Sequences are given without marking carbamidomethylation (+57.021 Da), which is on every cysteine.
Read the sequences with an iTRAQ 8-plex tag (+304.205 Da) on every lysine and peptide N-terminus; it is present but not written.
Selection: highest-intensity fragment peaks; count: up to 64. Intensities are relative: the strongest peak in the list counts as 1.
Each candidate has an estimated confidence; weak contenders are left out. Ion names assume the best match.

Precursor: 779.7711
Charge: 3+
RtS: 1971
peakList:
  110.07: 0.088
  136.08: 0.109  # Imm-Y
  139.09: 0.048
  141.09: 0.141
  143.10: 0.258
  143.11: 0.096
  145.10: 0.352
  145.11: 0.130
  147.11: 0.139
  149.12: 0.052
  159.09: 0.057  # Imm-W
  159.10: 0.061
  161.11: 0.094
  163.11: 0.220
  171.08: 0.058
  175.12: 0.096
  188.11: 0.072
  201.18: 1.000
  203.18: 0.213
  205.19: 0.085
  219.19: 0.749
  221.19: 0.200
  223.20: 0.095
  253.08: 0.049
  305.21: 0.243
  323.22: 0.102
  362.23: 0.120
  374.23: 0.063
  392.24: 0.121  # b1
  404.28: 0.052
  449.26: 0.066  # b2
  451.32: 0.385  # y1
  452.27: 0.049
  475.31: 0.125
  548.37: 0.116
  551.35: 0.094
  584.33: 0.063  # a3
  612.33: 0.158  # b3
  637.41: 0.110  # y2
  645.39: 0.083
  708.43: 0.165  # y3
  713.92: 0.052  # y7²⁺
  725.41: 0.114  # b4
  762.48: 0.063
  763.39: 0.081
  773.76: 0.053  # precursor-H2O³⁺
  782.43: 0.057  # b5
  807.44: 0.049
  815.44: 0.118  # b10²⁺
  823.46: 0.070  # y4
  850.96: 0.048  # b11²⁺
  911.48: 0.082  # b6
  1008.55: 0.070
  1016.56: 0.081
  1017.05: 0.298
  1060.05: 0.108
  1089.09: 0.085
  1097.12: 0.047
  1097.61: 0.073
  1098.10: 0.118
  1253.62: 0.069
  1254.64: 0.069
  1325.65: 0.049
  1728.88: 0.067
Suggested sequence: SGYLGEGNKDAWK
Est. probability: 0.99
Close rivals: nothing close
Mods: only the fixed ones
Theoretical neutral mass: 2336.2893 Da
Intensity explained: 22%
Backbone bonds with an ion: 10 of 12
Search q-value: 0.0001
From protein: S-formylglutathione hydrolase (C7M84_002158, A0A3R7QHJ7)
Residues the ladder does not order: G7-K9

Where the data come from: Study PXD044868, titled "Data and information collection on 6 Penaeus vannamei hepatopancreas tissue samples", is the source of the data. The sample derives from Penaeus vannamei. The protease used was trypsin. Tandem mass spectra were obtained on Q Exactive HF.